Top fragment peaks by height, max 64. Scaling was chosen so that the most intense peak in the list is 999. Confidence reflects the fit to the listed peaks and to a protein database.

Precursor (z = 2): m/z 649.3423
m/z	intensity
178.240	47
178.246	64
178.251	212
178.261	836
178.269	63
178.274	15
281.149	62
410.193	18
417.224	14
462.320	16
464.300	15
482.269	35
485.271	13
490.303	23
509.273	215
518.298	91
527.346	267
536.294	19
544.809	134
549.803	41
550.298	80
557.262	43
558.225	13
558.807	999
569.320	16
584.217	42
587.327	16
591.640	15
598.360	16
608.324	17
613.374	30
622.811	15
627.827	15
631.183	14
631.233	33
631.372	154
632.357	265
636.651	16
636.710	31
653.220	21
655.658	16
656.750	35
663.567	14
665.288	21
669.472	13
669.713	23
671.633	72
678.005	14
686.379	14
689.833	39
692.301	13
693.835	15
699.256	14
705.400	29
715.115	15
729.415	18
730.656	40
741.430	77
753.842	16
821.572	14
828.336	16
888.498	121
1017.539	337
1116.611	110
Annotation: {"281.149": "y2 +VY", "410.193": "y3 +E", "557.262": "y4 +F", "741.430": "b6", "888.498": "b7 +F", "1017.539": "b8 +E", "509.273": "b8^2", "1116.611": "b9 +V", "558.807": "b9^2", "482.269": "b4-NH3", "549.803": "b9-H2O^2", "550.298": "b9-NH3^2"}
Likeliest peptide: RTIQELFEVY [90%]
Modified residues: none | Molecular formula: C60H92N14O18 | Theoretical neutral mass: 1296.6714 Da | Mass error: -1.0 ppm | Explained intensity: 42% | Cleavages seen: 4 of 9 | Stretches of unproven order: R1-L6

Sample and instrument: The sample material stems from Homo sapiens. The sample: material: brain tumor tissue; clinical group: medulloblastoma; extract: HLA class I immunoprecipitation (W6/32). Protease: none. Fragmentation by CID; spectra measured on Orbitrap Fusion Lumos.